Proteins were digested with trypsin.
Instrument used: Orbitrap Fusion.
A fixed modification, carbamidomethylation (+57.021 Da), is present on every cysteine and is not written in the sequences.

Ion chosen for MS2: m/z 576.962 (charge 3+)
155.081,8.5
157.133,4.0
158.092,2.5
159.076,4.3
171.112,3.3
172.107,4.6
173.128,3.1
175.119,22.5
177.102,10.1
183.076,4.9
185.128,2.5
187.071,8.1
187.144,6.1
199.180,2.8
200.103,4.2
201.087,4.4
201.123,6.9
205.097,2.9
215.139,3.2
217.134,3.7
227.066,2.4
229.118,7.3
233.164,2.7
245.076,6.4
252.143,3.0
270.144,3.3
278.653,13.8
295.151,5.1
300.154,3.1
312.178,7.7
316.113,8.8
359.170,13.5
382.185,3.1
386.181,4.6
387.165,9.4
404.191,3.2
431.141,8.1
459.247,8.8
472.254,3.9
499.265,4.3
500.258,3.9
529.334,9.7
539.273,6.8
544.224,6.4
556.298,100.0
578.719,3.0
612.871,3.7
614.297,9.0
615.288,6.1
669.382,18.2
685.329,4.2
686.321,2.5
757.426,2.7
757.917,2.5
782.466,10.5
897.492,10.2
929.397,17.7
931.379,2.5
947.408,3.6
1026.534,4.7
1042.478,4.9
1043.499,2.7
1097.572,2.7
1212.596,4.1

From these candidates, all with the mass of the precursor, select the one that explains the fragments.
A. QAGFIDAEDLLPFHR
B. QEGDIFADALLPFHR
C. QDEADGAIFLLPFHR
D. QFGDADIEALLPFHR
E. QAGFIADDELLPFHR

A; QAGFIDAEDLLPFHR. Count of matched b and y ions: 14 for A, 8 for B, 8 for C, 8 for D and 12 for E.

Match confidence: 99%
Annotation: [(175.12, "y1"), (312.18, "y2"), (459.25, "y3"), (556.30, "y4"), (278.65, "y4^2"), (669.38, "y5"), (782.47, "y6"), (897.49, "y7"), (1026.53, "y8"), (1097.57, "y9"), (1212.60, "y10"), (200.10, "b2"), (404.19, "b4"), (947.41, "b9"), (158.09, "y1-NH3"), (295.15, "y2-NH3"), (539.27, "y4-NH3"), (183.08, "b2-NH3"), (386.18, "b4-H2O"), (387.17, "b4-NH3"), (499.27, "b5-H2O"), (614.30, "b6-H2O"), (685.33, "b7-H2O"), (929.40, "b9-H2O"), (1042.48, "b10-H2O"), (172.11, "a2"), (159.08, "int(DA-CO)"), (177.10, "int(GF-CO)"), (187.07, "int(DA)"), (201.09, "int(AE)"), (201.12, "int(ID-CO)"), (205.10, "int(GF)"), (227.07, "int(ED-H2O)"), (229.12, "int(ID)"), (245.08, "int(ED)"), (300.15, "int(IDA)"), (316.11, "int(DAE)"), (382.19, "int(PFH)"), (431.14, "int(DAED)")]